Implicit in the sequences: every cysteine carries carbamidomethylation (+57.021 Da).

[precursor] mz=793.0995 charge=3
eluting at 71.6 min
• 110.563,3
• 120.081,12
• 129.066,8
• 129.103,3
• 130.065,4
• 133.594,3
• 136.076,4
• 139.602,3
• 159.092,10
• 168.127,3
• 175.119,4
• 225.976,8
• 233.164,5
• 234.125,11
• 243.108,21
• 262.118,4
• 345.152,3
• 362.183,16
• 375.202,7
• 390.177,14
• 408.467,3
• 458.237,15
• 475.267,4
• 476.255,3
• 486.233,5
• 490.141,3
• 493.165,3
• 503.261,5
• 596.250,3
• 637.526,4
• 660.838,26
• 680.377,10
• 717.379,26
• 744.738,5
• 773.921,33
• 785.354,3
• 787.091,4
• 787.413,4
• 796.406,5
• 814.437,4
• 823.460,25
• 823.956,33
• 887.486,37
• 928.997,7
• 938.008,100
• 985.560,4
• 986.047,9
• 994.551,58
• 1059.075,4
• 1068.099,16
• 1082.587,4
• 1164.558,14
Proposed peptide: GANFLTQVLLRPNASDLTGSFR (strong)
Modified residues: none | Formula: C105H169N31O32 | Calculated mass: 2376.2550 Da | Error: +9.1 ppm | Intensity explained: 80% | Observed mass: 2376.277 Da | Residues the ladder does not order: G1-A2, P12-D16, L17-F21
Peak labels: 175.119: y(1), 680.377: y(6), 1164.558: y(11), 660.838: y(12)²⁺, 717.379: y(13)²⁺, 773.921: y(14)²⁺, 823.460: y(15)²⁺, 887.486: y(16)²⁺, 938.008: y(17)²⁺, 994.551: y(18)²⁺, 129.066: b(2), 243.108: b(3), 390.177: b(4), 503.261: b(5), 928.997: y(17)-H2O²⁺, 986.047: y(18)-NH3²⁺, 1059.075: y(19)-H2O²⁺, 486.233: b(5)-NH3, 362.183: a(4), 475.267: a(5), 787.091: precursor-H2O³⁺, 787.413: precursor-NH3³⁺, 234.125: int(NF-CO), 262.118: int(NF), 375.202: int(NFL), 120.081: imm F, 823.956: y(15)²⁺+i

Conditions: Sample organism: Scophthalmus maximus. The sample: material: liver lipid droplets; time: 48 hours post-injection; treatment: PBS injection (control). Protein digestion was performed with trypsin. Run on Q Exactive HF, fragmented with HCD.